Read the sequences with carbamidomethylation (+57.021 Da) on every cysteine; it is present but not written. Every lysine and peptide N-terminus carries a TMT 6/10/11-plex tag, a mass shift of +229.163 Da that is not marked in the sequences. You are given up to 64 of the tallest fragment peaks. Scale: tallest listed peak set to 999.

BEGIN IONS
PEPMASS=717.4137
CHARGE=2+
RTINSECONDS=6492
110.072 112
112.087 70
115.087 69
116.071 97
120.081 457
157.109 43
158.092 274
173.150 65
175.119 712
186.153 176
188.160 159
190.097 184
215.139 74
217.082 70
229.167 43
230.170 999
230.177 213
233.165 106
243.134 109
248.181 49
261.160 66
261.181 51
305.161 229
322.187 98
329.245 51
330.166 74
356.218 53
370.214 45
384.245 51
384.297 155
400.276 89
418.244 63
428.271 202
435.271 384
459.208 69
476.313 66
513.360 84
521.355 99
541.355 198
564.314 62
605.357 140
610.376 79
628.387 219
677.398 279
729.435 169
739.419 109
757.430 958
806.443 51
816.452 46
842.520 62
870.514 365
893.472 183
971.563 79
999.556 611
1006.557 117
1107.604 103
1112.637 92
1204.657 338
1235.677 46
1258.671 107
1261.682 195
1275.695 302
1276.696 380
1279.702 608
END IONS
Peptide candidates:
#1 PTLSEIELFR (confident, 99%)
Calculated monoisotopic mass: 1432.8129 Da
Precursor mass error: -0.0 ppm
Cleavages seen: 9 of 9
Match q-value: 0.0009
Protein match: U5 small nuclear ribonucleoprotein 200 kDa helicase (SNRNP200, O75643)
Location: 1007-1016
Organism: Homo sapiens
Observed mass: 1432.813 Da
Peak annotations: 175.119 y1 | 322.187 y2 | 435.271 y3 | 564.314 y4 | 677.398 y5 | 806.443 y6 | 893.472 y7 | 1006.557 y8 | 1107.604 y9 | 428.271 b2 | 541.355 b3 | 628.387 b4 | 757.430 b5 | 870.514 b6 | 999.556 b7 | 1112.637 b8 | 157.109 y1-18 | 158.092 y1-17 | 305.161 y2-17 | 418.244 y3-17 | 610.376 b4-18 | 739.419 b5-18 | 400.276 a2 | 513.360 a3 | 729.435 a5 | 842.520 a6 | 971.563 a7 | 215.139 int TL | 217.082 int SE | 233.165 int LF-28 | 243.134 int EI | 261.160 int LF | 330.166 int LSE | 356.218 int IEL | 459.208 int SEIE | 112.087 immonium R-17 | 120.081 immonium F | 230.170 intact tag

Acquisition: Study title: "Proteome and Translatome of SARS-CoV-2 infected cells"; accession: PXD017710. Source organism: Homo sapiens. The sample: run type: fraction series; material: cells; fraction: 5. The peptides come from proteins digested with trypsin. Mass spectrometer: Q Exactive HF. Fragmentation method: HCD.